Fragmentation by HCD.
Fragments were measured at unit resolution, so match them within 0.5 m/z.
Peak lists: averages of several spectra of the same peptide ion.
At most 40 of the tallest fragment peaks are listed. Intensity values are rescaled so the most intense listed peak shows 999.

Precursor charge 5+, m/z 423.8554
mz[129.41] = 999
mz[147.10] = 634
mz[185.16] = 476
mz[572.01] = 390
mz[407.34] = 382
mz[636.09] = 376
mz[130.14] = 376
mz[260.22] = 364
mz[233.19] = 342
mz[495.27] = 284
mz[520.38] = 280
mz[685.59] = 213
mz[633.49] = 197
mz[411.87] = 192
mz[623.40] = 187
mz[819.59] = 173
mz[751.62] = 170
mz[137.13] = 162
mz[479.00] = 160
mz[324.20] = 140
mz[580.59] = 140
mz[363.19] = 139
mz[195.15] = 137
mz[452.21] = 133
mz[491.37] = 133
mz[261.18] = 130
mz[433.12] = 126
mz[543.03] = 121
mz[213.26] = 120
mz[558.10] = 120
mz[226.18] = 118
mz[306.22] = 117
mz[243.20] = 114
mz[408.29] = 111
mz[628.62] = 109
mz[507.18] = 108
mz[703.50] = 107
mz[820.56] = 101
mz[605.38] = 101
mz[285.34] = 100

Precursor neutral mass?
It is 2114.241 Da, since (m/z − 1.00728) × 5 gives that value.

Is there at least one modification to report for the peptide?
No.

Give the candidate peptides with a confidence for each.
IVKPQHFLPVHGELLFLK (very strong, 99%)

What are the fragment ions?
y1-NH3	130.14
y1	147.10
a2	185.16
b2-H2O	195.15
b2	213.26
y2-NH3	243.20
y2	260.22
y3	407.34
y3 isotope	408.29
y8++	479.00
b13+++	495.27
y4	520.38
b10++	580.59
y5	633.49
b6	703.50
y7	819.59
y7 isotope	820.56

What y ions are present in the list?
y1, y2, y3, y4, y5, y7 and y8.